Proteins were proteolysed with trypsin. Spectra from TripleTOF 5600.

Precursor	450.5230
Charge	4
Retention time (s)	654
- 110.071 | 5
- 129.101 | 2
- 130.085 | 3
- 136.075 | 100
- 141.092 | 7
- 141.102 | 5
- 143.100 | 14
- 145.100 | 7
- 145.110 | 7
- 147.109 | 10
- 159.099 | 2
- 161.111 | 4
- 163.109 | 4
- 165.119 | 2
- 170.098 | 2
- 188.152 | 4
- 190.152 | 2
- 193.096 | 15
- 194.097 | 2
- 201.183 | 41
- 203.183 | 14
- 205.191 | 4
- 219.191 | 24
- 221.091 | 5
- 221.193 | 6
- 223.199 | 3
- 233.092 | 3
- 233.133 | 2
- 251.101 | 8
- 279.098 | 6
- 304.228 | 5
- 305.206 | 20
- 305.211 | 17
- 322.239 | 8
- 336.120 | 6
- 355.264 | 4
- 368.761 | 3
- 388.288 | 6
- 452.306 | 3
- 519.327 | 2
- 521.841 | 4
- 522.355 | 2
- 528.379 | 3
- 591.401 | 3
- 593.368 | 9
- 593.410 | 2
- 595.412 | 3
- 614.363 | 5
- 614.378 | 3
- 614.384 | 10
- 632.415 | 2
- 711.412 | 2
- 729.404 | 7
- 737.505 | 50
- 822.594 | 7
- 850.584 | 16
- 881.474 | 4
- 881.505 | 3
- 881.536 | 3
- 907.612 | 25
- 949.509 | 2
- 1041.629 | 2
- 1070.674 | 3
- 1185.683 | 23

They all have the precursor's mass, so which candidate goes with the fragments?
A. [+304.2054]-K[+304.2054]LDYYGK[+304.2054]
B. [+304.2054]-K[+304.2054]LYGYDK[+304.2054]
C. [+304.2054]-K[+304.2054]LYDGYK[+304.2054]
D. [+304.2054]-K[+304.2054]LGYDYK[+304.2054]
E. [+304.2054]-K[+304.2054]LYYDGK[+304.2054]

D. Count the b and y ions that match: 3 for A, 5 for B, 5 for C, 8 for D and 3 for E.

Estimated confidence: 0.90
Marked peaks: 136.075 = imm. Y; 737.505 = b1; 907.612 = b3; 1185.683 = b5; 305.211 = tag ion; 850.584 = b2; 614.384 = y2; 593.368 = b5 2+; 729.404 = y3; 822.594 = a2; 1070.674 = b4; 949.509 = y5; 711.412 = y3-H2O